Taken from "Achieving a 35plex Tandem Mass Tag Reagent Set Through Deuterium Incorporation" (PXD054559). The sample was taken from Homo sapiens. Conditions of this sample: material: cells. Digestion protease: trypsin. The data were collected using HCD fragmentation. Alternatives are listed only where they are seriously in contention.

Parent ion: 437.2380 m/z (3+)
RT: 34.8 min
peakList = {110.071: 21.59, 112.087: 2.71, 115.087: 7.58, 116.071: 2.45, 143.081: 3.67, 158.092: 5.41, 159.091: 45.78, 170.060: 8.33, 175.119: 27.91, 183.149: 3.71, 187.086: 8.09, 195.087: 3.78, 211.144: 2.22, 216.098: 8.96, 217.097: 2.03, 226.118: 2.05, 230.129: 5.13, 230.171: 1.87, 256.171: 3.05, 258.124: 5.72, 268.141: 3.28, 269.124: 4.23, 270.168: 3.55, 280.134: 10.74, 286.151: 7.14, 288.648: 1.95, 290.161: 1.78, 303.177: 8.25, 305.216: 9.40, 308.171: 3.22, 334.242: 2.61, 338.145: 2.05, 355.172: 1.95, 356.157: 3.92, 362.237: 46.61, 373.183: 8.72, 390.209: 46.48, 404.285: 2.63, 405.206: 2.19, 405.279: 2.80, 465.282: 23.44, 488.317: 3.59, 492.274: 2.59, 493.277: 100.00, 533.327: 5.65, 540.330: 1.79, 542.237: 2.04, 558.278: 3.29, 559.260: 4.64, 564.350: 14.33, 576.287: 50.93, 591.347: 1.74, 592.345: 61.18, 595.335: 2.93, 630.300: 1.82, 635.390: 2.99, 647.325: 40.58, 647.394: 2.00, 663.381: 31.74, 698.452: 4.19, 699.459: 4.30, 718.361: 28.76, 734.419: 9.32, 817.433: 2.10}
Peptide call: [+304.2071]-GMVAAWSQR (confident)
PTMs: a TMTpro tag on the N-terminus
Chemical formula: C51[13C]7H93N15[15N]2O15S
Theoretical neutral mass: 1308.6933 Da
Explained intensity: 84%
Bond coverage: 8 of 8
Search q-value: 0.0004
Order not shown by the fragments: none
Explained peaks: 112.09 [imm R-17], 115.09 [AA-28 internal], 143.08 [AA internal], 158.09 [y1-17], 159.09 [imm W], 175.12 [y1], 216.10 [SQ internal], 230.13 [AW-28 internal], 258.12 [AW internal], 280.13 [y4-17^2], 286.15 [y2-17], 288.65 [y4^2], 303.18 [y2], 305.22 [tag ion], 334.24 [a1], 362.24 [b1], 373.18 [y3-17], 390.21 [y3], 465.28 [a2], 493.28 [b2], 558.28 [y4-18], 559.26 [y4-17], 564.35 [a3], 576.29 [y4], 592.35 [b3], 630.30 [y5-17], 635.39 [a4], 647.33 [y5], 663.38 [b4], 718.36 [y6], 734.42 [b5], 817.43 [y7]